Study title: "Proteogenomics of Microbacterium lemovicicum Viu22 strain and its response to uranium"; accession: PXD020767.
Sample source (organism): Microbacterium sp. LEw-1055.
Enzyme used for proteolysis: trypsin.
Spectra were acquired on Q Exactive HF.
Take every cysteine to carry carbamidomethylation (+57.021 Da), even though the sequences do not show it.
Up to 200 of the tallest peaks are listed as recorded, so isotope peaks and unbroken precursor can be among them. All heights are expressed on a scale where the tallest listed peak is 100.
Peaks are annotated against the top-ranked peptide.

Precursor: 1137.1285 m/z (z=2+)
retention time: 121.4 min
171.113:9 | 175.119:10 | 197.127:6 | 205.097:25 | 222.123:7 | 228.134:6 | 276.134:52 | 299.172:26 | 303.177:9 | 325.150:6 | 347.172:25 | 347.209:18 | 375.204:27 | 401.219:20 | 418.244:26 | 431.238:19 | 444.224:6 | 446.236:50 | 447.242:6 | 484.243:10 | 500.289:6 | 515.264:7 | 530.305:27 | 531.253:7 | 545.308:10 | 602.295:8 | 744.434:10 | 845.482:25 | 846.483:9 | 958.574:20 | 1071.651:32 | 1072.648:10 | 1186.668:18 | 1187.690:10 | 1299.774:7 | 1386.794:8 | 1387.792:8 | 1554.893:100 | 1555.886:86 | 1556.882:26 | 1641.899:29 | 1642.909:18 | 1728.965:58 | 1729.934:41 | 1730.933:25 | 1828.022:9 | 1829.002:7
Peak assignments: 1554.893 y14; 1555.886 y14 M+1; 1728.965 y16; 276.134 int. FGA; 446.236 b5; 1071.651 y9; 1641.899 y15; 530.305 y4; 375.204 b4; 1556.882 y14 M+2; 418.244 a5; 845.482 y7; 205.097 int. FG; 958.574 y8; 431.238 y3; 1642.909 y15 M+1; 1186.668 y10; 347.209 a4; 175.119 y1; 744.434 y6; 1072.648 y9 M+1; 545.308 b6; 484.243 int. PASLD; 171.113 b2; 846.483 y7 M+1; 1828.022 y17; 303.177 y2; 1386.794 y12; 1387.792 y12 M+1; 1299.774 y11; 228.134 int. VQ; 447.242 b5 M+1
Rank 1: AVFGAVSSPASLDLLTTIVQQR
Confidence: near certain, 99%
Chemical formula: C101H169N27O32
Calculated monoisotopic mass: 2272.2427 Da
Share of listed intensity explained: 79%